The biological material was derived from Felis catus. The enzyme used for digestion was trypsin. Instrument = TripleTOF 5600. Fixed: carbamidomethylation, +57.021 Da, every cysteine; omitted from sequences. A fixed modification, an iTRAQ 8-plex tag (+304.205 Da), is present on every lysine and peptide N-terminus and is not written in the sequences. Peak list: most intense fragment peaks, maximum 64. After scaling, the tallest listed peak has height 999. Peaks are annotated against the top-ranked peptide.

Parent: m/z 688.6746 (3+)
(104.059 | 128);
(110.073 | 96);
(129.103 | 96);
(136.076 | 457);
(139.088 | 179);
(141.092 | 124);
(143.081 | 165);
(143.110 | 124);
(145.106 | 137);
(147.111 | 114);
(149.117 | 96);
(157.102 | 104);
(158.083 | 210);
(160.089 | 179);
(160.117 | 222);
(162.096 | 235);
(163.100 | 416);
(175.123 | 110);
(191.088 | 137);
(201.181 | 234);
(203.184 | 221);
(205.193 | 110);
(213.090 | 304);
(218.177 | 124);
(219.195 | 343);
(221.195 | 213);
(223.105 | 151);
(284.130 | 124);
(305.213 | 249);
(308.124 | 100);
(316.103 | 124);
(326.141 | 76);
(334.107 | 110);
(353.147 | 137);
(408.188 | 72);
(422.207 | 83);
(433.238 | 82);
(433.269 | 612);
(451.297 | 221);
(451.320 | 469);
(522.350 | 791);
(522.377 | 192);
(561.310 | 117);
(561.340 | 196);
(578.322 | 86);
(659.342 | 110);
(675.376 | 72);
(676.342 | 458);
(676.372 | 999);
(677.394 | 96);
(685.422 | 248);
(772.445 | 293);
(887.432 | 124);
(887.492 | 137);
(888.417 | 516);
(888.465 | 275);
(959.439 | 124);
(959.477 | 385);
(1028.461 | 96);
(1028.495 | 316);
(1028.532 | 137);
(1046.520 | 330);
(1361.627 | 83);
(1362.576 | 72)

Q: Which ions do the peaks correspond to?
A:
522.350: y2
433.269: b1
451.320: y1
136.076: Imm-Y
959.477: b6
1046.520: b7
1028.495: b7-18
772.445: y4
305.213: intact tag
685.422: y3
561.340: b2
887.492: y5
659.342: b3-17
334.107: SMD internal
1362.576: b10-17

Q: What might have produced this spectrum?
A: {"QQDPDASMDSYAK": 0.99}

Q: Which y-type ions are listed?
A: y1, y2, y3, y4 and y5.

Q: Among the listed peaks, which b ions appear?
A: b1, b2, b6 and b7.